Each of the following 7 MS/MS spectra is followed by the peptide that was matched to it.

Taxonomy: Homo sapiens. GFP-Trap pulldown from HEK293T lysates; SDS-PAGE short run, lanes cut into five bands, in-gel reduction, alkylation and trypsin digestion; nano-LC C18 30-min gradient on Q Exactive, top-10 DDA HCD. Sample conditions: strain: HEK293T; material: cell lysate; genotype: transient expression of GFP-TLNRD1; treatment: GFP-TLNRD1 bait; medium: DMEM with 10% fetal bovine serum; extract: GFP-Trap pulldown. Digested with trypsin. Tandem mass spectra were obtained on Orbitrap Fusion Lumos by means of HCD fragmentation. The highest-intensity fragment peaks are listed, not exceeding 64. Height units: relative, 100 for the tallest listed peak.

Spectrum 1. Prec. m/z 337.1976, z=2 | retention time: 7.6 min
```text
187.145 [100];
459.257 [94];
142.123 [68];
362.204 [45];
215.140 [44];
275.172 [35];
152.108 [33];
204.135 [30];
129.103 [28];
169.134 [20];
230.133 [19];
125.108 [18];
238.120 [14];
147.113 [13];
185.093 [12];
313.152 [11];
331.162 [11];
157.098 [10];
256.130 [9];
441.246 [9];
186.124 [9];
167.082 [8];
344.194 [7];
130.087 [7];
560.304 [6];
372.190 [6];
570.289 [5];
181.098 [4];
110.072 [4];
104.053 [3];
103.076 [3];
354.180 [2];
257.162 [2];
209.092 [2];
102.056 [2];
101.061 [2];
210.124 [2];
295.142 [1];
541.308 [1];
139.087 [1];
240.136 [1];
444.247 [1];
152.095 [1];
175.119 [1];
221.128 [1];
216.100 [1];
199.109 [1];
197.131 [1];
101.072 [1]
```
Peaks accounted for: y1 +K at 147.113, y2 +G at 204.135, y3 +A at 275.172, y4 +S at 362.204, y5 +P at 459.257, y5²⁺ at 230.133, y6 +T at 560.304, b2 +LT at 215.140, y1-H2O at 129.103, y1-NH3 at 130.087, y2-H2O at 186.124, y3-H2O at 257.162, y4-H2O at 344.194, y5-H2O at 441.246, y5-H2O²⁺ at 221.128, b2-H2O at 197.131, a2 at 187.145, internal-PS-CO at 157.098, internal-PS-H2O at 167.082, internal-TP-H2O at 181.098, internal-PS at 185.093, internal-TP at 199.109, internal-SAG at 216.100, internal-PSA-H2O at 238.120, internal-PSA at 256.130, internal-PSAG at 313.152
ID: LTPSAGK
Assignment confidence: 99%

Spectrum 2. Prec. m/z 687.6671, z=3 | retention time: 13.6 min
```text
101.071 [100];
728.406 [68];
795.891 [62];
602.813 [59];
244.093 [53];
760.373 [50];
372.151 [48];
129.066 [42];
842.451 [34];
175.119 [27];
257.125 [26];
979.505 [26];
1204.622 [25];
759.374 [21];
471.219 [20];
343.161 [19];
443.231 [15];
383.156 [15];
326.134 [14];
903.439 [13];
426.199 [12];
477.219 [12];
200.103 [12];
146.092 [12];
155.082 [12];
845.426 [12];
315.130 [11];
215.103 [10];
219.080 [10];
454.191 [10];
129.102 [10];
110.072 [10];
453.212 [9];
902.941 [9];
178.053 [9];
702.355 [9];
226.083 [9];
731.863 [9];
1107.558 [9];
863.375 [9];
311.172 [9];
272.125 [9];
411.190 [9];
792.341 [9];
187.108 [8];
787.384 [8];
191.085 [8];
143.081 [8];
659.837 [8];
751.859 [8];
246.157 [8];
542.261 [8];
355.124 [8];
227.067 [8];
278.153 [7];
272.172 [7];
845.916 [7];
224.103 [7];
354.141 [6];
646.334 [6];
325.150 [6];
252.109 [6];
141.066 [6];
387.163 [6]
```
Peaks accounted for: y1 +R at 175.119, y2 +A at 246.157, y7 at 728.406, y8 +N at 842.451, y9 +H at 979.505, y11 +GA at 1107.558, y12 +P at 1204.622, y12²⁺ at 602.813, y13²⁺ +N at 659.837, y15²⁺ +GS at 731.863, y16²⁺ +G at 760.373, y17²⁺ +A at 795.891, y18²⁺ +V at 845.426, y19²⁺ +D at 902.941, b2 +GA at 129.066, b3 +Q at 257.125, b4 +D at 372.151, b5 +V at 471.219, b6 +A at 542.261, y16-NH3²⁺ at 751.859, y17-NH3²⁺ at 787.384, b4-H2O at 354.141, b4-NH3 at 355.124, b5-H2O at 453.212, b5-NH3 at 454.191, a2 at 101.071, internal-PG at 155.082, internal-DV-CO at 187.108, internal-AQ at 200.103, internal-DV at 215.103, internal-QD at 244.093, internal-HN at 252.109, internal-AQD at 315.130, internal-QDV at 343.161, internal-PGAHN at 477.219, imm H at 110.072, y19²⁺+i at 903.439
ID: GAQDVAGGSNPGAHNPSANLAR
Assignment confidence: 99%

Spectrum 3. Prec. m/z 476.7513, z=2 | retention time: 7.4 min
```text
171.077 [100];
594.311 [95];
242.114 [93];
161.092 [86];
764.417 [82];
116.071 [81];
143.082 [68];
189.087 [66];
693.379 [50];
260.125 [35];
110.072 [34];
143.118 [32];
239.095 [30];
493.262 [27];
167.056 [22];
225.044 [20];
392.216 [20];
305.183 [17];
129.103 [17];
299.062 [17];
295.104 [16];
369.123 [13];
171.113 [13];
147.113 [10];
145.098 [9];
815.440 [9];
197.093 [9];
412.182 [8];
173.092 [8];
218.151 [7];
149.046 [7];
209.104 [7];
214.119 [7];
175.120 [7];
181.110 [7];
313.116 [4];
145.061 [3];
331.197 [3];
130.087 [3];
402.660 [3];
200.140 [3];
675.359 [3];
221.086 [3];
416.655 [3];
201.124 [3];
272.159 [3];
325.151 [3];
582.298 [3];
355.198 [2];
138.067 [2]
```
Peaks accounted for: y1 +K at 147.113, y2 +A at 218.151, y3 +S at 305.183, y4 +S at 392.216, y5 +T at 493.262, y6 +T at 594.311, y7 +V at 693.379, y8 +A at 764.417, b2 +ST at 189.087, b3 +A at 260.125, y1-H2O at 129.103, y1-NH3 at 130.087, y2-H2O at 200.140, y2-NH3 at 201.124, b2-H2O at 171.077, b3-H2O at 242.114, a2 at 161.092, internal-AV-CO at 143.118, internal-TA-CO at 145.098, internal-AV at 171.113, internal-TA at 173.092, internal-TAV at 272.159
ID: STAVTTSSAK
Assignment confidence: 99%

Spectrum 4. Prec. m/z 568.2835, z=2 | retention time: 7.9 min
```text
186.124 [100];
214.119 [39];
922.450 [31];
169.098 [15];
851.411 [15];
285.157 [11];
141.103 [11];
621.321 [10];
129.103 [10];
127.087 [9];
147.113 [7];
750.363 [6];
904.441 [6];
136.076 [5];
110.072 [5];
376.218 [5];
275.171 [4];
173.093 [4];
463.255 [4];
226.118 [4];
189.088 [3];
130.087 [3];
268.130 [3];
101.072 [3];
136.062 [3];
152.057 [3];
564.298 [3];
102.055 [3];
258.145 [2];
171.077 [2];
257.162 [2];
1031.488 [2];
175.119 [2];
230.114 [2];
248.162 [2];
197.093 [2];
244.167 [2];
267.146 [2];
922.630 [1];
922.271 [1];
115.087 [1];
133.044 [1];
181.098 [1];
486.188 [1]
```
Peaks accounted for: y1 +K at 147.113, y2 +Q at 275.171, y3 +T at 376.218, y4 +S at 463.255, y5 +T at 564.298, y6 +G at 621.321, y7 +E at 750.363, y8 +T at 851.411, y9 +A at 922.450, b2 +NV at 214.119, b3 +A at 285.157, y1-H2O at 129.103, y1-NH3 at 130.087, y2-NH3 at 258.145, y9-H2O at 904.441, b2-NH3 at 197.093, b3-H2O at 267.146, b3-NH3 at 268.130, a2 at 186.124, a3 at 257.162, internal-TS-H2O at 171.077, internal-AT at 173.093, internal-TS at 189.088, internal-TQ at 230.114, imm Q at 101.072, imm E at 102.055
ID: NVATEGTSTQK
Assignment confidence: 99%

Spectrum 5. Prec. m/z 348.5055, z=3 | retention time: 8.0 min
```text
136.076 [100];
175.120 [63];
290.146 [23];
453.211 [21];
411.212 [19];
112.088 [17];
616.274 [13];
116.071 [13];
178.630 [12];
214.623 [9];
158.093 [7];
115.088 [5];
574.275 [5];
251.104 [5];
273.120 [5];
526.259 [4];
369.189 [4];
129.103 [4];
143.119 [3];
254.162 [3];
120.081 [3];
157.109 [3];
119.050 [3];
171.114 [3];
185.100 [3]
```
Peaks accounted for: y1 +R at 175.120, y2 +D at 290.146, y3 +Y at 453.211, y4 +Y at 616.274, b2²⁺ +RR at 157.109, b3²⁺ +D at 214.623, y1-NH3 at 158.093, y2-NH3 at 273.120, b3-NH3 at 411.212, b4-NH3 at 574.275, imm R-NH3 at 112.088, imm Y at 136.076
ID: RRDYYDR
Assignment confidence: 99%

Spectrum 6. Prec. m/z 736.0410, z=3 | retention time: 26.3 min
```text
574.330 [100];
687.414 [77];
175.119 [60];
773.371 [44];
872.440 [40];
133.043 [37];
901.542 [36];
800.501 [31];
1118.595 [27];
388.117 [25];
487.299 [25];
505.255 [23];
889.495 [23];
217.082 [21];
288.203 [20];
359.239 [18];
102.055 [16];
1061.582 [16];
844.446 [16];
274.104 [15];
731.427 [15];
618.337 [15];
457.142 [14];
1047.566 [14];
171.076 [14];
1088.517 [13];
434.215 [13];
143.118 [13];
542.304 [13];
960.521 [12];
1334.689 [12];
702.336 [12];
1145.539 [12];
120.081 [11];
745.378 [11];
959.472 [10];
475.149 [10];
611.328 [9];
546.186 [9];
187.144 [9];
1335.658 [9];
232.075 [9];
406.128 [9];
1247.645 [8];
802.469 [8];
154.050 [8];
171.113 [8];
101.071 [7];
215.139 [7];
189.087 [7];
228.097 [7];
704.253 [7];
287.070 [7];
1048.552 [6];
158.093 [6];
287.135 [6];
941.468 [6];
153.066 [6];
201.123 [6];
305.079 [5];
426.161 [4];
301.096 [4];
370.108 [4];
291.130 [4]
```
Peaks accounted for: y1 +R at 175.119, y2 +L at 288.203, y3 +A at 359.239, y4 +Q at 487.299, y5 +S at 574.330, y6 +L at 687.414, y7 +L at 800.501, y8 +T at 901.542, y9 +C[Carbamidomethyl] at 1061.582, y10 +G at 1118.595, y11 +E at 1247.645, b5 at 542.304, b6 +C[Carbamidomethyl] at 702.336, b7 +A at 773.371, b8 +V at 872.440, b9 +S at 959.472, b10 +E at 1088.517, b11 +G at 1145.539, y1-NH3 at 158.093, b9-H2O at 941.468, a7 at 745.378, a8 at 844.446, internal-AV-CO at 143.118, internal-AV at 171.113, internal-TL-CO at 187.144, internal-SE-CO at 189.087, internal-LS at 201.123, internal-TL at 215.139, internal-SE at 217.082, internal-AC[Carbamidomethyl] at 232.075, internal-SEG at 274.104, internal-SQA at 287.135, imm Q at 101.071, imm E at 102.055, imm C(cam) at 133.043
ID: LRNSAC[Carbamidomethyl]AVSEGC[Carbamidomethyl]TLLSQALR
Assignment confidence: 99%

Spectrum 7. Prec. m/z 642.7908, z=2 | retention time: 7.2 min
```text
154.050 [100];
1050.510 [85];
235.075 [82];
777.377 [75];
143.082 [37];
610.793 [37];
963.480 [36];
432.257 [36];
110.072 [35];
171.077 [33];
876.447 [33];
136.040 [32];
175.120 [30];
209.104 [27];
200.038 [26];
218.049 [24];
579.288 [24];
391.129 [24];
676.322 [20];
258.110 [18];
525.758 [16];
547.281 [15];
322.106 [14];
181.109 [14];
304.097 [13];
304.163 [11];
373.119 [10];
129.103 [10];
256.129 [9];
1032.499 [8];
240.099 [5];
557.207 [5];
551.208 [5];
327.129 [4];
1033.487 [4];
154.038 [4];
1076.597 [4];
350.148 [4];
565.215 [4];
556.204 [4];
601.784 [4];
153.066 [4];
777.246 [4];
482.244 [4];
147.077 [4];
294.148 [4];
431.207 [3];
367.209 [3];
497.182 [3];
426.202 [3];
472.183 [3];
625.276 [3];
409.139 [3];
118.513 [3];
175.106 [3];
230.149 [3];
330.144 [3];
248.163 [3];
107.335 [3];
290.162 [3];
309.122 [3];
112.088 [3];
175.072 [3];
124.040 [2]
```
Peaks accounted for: y1 +R at 175.120, y2 +E at 304.163, y3 +K at 432.257, y4 +D at 547.281, y5 +E at 676.322, y6 +T at 777.377, y7 +V at 876.447, y8 +S at 963.480, y8²⁺ at 482.244, y9 +S at 1050.510, y9²⁺ at 525.758, b2 +SM[Oxidation] at 235.075, b3 +S at 322.106, b4 +S at 409.139, y9-H2O at 1032.499, y9-NH3 at 1033.487, b2-CH4SO at 171.077, b3-CH4SO at 258.110, b3-H2O at 304.097, b4-H2O at 391.129, precursor-CH4SO²⁺ at 610.793, internal-SS-CO at 147.077, internal-SS at 175.072, imm R-NH3 at 112.088
ID: SM[Oxidation]SSVTEDKER
Assignment confidence: 99%